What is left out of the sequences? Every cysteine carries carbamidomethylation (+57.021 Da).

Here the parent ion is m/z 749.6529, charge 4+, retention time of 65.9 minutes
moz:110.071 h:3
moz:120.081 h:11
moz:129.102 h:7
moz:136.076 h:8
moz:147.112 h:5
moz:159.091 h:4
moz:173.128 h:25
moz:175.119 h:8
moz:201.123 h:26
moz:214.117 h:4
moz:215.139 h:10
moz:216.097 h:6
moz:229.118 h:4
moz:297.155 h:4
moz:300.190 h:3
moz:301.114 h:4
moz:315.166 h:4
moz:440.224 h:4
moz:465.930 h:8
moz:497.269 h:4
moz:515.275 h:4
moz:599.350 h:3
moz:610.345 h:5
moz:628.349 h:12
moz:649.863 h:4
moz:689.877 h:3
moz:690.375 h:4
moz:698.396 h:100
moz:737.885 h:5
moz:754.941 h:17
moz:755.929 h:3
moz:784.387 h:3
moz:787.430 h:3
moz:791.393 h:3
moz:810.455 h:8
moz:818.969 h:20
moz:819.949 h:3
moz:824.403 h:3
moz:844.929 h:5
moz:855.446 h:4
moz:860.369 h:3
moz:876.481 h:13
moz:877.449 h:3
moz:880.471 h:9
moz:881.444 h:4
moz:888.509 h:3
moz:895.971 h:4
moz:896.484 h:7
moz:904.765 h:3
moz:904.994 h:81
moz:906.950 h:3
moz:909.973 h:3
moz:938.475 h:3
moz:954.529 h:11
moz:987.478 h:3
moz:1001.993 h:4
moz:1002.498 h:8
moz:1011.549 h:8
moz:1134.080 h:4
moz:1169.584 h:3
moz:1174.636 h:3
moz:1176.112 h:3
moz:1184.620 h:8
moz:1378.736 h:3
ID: TVVNTITGSTNVGDQLPTGQLSVVPWRR
Posterior probability: 99%
Modifications: none; Error: -2.1 ppm; Backbone bonds with an ion: 14 of 27; Precursor neutral mass: 2994.582 Da; Order not fixed by the main ion series: T1-V2, N4-T5, T7-T10, G19-R27
Interpreted peaks: 159.09 = imm W, 173.13 = a2, 175.12 = y1, 201.12 = b2, 214.12 = internal VN, 215.14 = internal TI, 216.10 = internal NT, 297.16 = internal VNT-18, 300.19 = b3, 301.11 = internal GDQ, 315.17 = internal VNT, 465.93 = y12^3, 497.27 = b5-18, 515.28 = b5, 599.35 = y10^2, 649.86 = y11^2, 689.88 = y12-17^2, 690.38 = y12-17^2 13C, 698.40 = y12^2, 754.94 = y13^2, 810.46 = y14-17^2, 818.97 = y14^2, 855.45 = b9-18, 876.48 = y15^2, 896.48 = y16-17^2, 904.99 = y16^2, 954.53 = y17^2, 1011.55 = y18^2, 1176.11 = y22-17^2, 1184.62 = y22^2

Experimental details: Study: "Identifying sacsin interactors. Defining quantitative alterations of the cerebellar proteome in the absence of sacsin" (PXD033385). Species in the dataset: Homo sapiens and Mus musculus. Experimental condition: strain: C57BL/6; material: cerebellum; genotype: Sacs knockout; extract: whole tissue lysate (8 M urea); method: Orbitrap Exploris 480. The protease used was trypsin. The technique used to fragment the peptides was HCD.